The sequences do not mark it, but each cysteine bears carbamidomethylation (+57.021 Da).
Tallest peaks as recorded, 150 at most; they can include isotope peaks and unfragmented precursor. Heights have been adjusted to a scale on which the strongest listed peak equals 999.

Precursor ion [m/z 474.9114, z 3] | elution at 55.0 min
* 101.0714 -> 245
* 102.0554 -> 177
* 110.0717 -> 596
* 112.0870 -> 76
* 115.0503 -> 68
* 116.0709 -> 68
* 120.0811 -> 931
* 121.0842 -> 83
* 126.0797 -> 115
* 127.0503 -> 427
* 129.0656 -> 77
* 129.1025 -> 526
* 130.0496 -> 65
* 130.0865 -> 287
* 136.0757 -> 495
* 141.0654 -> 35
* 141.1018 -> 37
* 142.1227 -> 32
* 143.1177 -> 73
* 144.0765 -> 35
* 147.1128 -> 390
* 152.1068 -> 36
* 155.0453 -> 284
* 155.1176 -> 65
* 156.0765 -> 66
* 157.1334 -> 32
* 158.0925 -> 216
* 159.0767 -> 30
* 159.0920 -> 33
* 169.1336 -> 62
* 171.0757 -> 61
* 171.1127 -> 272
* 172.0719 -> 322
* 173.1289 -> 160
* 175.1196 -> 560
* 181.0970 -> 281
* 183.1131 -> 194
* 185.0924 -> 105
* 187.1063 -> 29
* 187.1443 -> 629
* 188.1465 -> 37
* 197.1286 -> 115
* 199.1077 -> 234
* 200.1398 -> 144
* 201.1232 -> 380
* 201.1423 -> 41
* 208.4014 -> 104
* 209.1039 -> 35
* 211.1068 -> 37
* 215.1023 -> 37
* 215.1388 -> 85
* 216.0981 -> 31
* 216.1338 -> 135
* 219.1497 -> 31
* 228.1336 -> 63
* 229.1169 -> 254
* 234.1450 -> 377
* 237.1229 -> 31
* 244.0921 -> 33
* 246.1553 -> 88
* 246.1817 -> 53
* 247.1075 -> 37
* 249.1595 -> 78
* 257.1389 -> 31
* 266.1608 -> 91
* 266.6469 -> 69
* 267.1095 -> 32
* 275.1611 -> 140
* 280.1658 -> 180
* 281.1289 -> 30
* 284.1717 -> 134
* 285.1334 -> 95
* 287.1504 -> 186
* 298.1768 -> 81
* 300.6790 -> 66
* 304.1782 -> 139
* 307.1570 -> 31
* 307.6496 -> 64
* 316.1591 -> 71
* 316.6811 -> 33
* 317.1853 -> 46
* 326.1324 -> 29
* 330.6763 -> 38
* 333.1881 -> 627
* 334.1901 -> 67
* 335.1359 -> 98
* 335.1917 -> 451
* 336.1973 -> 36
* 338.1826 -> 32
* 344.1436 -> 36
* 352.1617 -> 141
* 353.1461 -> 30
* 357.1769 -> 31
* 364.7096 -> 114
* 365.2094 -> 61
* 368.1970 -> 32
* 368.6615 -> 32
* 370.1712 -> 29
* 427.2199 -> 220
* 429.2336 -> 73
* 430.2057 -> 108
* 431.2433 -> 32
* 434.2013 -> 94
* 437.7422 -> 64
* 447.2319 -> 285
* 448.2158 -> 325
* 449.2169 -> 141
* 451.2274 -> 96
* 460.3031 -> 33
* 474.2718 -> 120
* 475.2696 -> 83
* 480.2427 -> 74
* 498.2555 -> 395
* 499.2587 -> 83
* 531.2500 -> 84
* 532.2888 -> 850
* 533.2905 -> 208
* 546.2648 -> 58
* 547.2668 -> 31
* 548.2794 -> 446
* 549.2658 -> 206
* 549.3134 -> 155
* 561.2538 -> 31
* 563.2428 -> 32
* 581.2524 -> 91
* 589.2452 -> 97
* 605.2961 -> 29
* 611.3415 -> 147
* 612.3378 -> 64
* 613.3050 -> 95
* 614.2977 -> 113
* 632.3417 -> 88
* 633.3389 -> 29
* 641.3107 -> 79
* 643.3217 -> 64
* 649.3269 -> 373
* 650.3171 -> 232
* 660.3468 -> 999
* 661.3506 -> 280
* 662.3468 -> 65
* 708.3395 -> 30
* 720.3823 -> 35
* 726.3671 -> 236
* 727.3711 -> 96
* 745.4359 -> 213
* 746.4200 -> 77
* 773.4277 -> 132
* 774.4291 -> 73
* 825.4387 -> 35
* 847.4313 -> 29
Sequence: GNPTVEVDLYTSK 0.99
Formula: C62H99N15O23 | Calculated monoisotopic mass: 1421.7038 Da | Precursor mass error: +6.0 ppm | Matched intensity: 26% | Cleavages seen: 9 of 12 | Protein: phosphopyruvate hydratase (ENO1, A0ABI8AHC4) | Protein positions: 16-28 | Organism: Felis catus
Assigned peaks:
mz,ion
147.11,y1
234.15,y2
335.19,y3
498.26,y4
611.34,y5
726.37,y6
825.44,y7
172.07,b2
370.17,b4
129.10,y1-H2O
130.09,y1-NH3
216.13,y2-H2O
317.19,y3-H2O
159.09,y3-H2O 2+
480.24,y4-H2O
155.05,b2-NH3
352.16,b4-H2O
353.15,b4-NH3
451.23,b5-H2O
581.25,b6-NH3
144.08,a2
280.17,int(PTV-H2O)
298.18,int(PTV)
326.13,int(EVD-H2O)
344.14,int(EVD)
427.22,int(PTVE)
429.23,int(TVEV)
641.31,int(PTVEVD)
102.06,immonium E
136.08,immonium Y
336.20,y3 13C
499.26,y4 13C
727.37,y6 13C

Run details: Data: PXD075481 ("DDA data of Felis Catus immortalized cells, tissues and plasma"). In terms of species, the sample is from Felis catus. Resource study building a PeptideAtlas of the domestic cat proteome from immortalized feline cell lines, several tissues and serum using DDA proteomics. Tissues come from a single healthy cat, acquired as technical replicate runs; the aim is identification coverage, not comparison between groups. Experimental condition: material: brain tissue; health: healthy. Protease used: trypsin. These are HCD spectra acquired on Q Exactive HF.